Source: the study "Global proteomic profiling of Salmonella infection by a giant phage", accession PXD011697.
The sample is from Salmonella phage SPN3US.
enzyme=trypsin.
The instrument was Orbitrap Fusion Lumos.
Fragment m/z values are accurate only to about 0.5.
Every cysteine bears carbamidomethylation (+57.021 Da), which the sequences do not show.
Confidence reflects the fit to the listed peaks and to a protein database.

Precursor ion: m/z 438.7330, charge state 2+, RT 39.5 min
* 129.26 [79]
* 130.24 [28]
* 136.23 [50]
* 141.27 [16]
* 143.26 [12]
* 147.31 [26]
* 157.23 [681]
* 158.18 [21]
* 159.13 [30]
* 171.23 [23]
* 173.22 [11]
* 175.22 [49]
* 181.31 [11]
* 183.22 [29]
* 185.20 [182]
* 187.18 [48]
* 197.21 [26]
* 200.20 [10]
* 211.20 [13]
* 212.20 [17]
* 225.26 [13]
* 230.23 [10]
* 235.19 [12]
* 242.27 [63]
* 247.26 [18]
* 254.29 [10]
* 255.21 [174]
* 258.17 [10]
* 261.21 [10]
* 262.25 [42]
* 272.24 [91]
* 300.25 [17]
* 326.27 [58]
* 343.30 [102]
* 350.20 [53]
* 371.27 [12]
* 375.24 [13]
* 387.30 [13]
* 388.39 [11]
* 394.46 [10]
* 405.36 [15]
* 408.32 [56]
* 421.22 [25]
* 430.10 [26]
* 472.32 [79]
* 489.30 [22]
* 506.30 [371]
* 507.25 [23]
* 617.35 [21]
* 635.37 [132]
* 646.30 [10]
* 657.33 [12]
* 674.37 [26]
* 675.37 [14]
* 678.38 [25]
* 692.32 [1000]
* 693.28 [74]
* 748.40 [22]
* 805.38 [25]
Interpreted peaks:
175.22,y1
272.24,y2
343.30,y3
506.30,y4
635.37,y5
692.32,y6
185.20,b2
242.27,b3
255.21,y2-NH3
326.27,y3-NH3
489.30,y4-NH3
617.35,y5-H2O
157.23,a2
136.23,imm Y
507.25,y4 isotope
693.28,y6 isotope
Putative peptide: ALGEYAPR, probability 99%
Modified residues: none | Monoisotopic mass: 875.4501 Da | Mass error: +1.5 ppm | Matched intensity: 76% | Bond coverage: 6 of 7 | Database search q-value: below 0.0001 | Protein match: DNA-directed RNA polymerase (SPN3US_0034, G5DEC7) | Location: 583-590 | Neutral mass: 875.451 Da